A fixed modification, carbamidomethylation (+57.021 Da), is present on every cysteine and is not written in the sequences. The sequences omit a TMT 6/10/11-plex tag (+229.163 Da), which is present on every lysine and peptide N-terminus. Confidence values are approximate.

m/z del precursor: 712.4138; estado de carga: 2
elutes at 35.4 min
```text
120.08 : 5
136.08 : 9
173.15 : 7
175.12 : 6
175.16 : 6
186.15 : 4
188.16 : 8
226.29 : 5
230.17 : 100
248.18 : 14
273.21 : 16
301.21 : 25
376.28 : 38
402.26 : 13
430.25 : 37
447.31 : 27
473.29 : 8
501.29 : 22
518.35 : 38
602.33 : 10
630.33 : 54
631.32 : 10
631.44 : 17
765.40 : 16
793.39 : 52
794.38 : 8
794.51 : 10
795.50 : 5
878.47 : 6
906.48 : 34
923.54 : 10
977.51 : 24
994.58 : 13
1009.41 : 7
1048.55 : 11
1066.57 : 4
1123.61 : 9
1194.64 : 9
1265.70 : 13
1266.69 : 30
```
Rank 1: AEAEYIAAK
P(correct): 99%
Modified residues: only the fixed ones
Chemical formula: C59[13C]8H108N12[15N]2O19
Theoretical neutral mass: 1422.8124 Da
Intensity explained: 77%
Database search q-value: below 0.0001
Species: Homo sapiens
Observed mass: 1422.813 Da
Order taken from the database: none
Assigned peaks: Imm-Y 136.08, whole tag 230.17, a1 273.21, b1 301.21, y1 376.28, a2 402.26, b2 430.25, y2 447.31, a3 473.29, b3 501.29, y3 518.35, a4 602.33, b4 630.33, a5 765.40, b5 793.39, b6 906.48, y6 923.54, b7 977.51, y7 994.58, b8 1048.55, y8 1123.61

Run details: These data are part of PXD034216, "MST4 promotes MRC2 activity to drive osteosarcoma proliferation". The biological material was derived from Homo sapiens. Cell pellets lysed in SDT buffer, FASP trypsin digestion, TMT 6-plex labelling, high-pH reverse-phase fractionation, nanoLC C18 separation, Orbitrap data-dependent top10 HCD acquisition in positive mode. Conditions of this sample: strain: SaOS-2; material: osteosarcoma cells; tmt mix: MST4 overexpression and empty vector control, three replicates each. Proteins were subjected to digestion with trypsin. Peptides were fragmented with HCD and the spectra were recorded on Orbitrap Fusion.